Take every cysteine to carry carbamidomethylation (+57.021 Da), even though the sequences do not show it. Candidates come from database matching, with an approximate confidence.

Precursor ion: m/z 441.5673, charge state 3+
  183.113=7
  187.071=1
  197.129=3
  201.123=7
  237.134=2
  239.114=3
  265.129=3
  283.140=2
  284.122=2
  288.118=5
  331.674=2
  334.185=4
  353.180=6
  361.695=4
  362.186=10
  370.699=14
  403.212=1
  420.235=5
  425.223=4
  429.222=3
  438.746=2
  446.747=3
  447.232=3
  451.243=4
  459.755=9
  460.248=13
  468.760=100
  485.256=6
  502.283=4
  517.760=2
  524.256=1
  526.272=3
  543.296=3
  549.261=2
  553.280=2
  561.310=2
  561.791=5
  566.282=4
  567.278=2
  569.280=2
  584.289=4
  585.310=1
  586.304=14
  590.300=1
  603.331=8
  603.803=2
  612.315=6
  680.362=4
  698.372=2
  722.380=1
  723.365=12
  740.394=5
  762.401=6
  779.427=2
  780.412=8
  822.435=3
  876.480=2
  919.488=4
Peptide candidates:
1. VTADPVHTGNRR [0.99]
Modified residues: none
Elemental formula: C54H91N21O18
Calculated monoisotopic mass: 1321.6851 Da
Intensity explained: 79%
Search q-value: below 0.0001
Source protein: Uncharacterized protein (LMXM_31_0360, E9B2F7)
Protein's organism: Leishmania mexicana
Measured neutral mass: 1321.680 Da
Order taken from the database: G9-R12
Annotation:
183.113	b2-H2O
187.071	AD internal
197.129	PV internal
201.123	b2
237.134	VH internal
239.114	HT internal
284.122	ADP internal
288.118	TAD internal
334.185	PVH internal
361.695	y6-H2O++
362.186	y6-NH3++
370.699	y6++
420.235	y7++
429.222	TGNR internal
459.755	y8-H2O++
460.248	y8-NH3++
468.760	y8++
485.256	y4-NH3
502.283	y4
517.760	y9-NH3++
526.272	y9++
553.280	y10-NH3++
561.791	y10++
566.282	b11-NH3++
586.304	y5-NH3
603.331	y5
603.803	y11-NH3++
612.315	y11++
722.380	y6-H2O
723.365	y6-NH3
740.394	y6
822.435	y7-NH3
919.488	y8-NH3

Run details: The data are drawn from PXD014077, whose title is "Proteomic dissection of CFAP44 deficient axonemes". The sample material stems from Leishmania mexicana MHOM/GT/2001/U1103. Experimental condition: strain: MHOM/GT/2001/U1103 Cas9 T7; material: flagellar skeletons (axonemes) of promastigotes; genotype: parental (Cas9 T7); extract: detergent- and salt-insoluble flagellar skeleton fraction. For digestion, trypsin was used. Peptides were fragmented with HCD and the spectra were recorded on Q Exactive.